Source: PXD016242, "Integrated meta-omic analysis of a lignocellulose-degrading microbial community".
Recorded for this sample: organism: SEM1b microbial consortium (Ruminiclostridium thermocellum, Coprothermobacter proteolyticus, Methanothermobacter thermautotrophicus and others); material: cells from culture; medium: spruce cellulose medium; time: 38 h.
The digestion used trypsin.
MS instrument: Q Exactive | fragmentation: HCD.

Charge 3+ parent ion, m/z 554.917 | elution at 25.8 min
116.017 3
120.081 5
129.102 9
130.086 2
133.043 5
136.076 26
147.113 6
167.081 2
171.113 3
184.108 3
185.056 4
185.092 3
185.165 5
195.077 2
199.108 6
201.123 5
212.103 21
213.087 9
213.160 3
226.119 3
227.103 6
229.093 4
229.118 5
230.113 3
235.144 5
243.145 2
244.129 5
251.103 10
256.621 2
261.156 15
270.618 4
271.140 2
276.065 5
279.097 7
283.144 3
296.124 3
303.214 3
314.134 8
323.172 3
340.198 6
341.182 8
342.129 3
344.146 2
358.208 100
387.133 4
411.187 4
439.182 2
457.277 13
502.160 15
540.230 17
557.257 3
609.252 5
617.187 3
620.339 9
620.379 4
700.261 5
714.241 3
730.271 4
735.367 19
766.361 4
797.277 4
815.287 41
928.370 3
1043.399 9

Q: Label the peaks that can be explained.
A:
y1 147.113
y2 261.156
y3 358.208
y4 457.277
y5 620.339
y6 735.367
b2 199.108
b3 314.134
b4 411.187
b5 540.230
b6 700.261
b7 815.287
b8 928.370
b9 1043.399
y1-H2O 129.102
y1-NH3 130.086
y2-H2O 243.145
y2-NH3 244.129
y3-H2O 340.198
y3-NH3 341.182
b3-H2O 296.124
b7-H2O 797.277
a2 171.113
internal PN-CO 184.108
internal PD-CO 185.092
internal DL-CO 201.123
internal PN 212.103
internal PD 213.087
internal PE 227.103
internal DL 229.118
internal DY-CO 251.103
internal C[+57.0215]D 276.065
internal DY 279.097
internal DPE 342.129
internal DLD 344.146
internal PEC[+57.0215] 387.133
internal PDPE 439.182
internal DPEC[+57.0215] 502.160
internal PDPEC[+57.0215]D 714.241
internal PEC[+57.0215]DLD 730.271
imm(C(cam)) 133.043
imm(Y) 136.076

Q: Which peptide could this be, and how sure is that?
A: TPDPEC[+57.0215]DLDYVPNK (very strong)

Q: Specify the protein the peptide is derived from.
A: 3-oxoacyl-[acyl-carrier-protein] synthase 2 (Cthe_0932, A3DDY7, Acetivibrio thermocellus), residues 369 to 382.

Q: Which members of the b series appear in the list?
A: b2, b3, b4, b5, b6, b7, b8 and b9.

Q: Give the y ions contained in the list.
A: y1, y2, y3, y4, y5 and y6.

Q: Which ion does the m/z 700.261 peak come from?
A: Ion b6 is the peak at m/z 700.261: the first 6 residues (TPDPEC), charge 1+.